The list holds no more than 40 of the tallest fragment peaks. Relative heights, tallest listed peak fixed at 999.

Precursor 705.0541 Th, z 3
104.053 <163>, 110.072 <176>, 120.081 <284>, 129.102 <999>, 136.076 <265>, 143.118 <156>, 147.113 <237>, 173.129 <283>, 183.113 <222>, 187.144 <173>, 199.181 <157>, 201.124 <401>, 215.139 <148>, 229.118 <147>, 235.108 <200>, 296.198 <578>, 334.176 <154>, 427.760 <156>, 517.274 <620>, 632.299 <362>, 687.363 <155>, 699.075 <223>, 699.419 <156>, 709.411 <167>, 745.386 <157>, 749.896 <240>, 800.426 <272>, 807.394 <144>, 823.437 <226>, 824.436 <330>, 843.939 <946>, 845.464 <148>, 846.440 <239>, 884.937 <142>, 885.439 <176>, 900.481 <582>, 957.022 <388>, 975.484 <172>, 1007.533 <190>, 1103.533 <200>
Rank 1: VTLISTGPKLEQTIDVRNE
Confidence: 0.98
Modified residues: none
Formula: C91H157N25O32
Bonds covered: 10 of 18
Protein: Adenylosuccinate synthetase (purA, Q6LXC0)
Location: 320-338
Species: Methanococcus maripaludis
Order taken from the database: V1-T2, G7-L10, E11-Q12, V16-E19
Marked peaks: 173.129 [a2], 183.113 [b2-18], 187.144 [int. TL-28], 201.124 [b2], 215.139 [int. TL], 229.118 [int. ID], 296.198 [b3-18], 517.274 [y4], 632.299 [y5], 745.386 [y6], 749.896 [y13(2+)], 800.426 [y14(2+)], 843.939 [y15(2+)], 846.440 [y7], 900.481 [y16(2+)], 957.022 [y17(2+)], 1103.533 [y9]

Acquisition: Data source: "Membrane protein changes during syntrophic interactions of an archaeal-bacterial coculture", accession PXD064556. The study's record names Nitratidesulfovibrio vulgaris str. Hildenborough and Methanococcus maripaludis S2. Sample conditions: treatment: monoculture; material: whole cells; medium: CCMA medium, anaerobic, 37 °C; time: stationary phase. Proteolysis was carried out with trypsin. MS2 spectra: HCD, acquired on Orbitrap Exploris 480.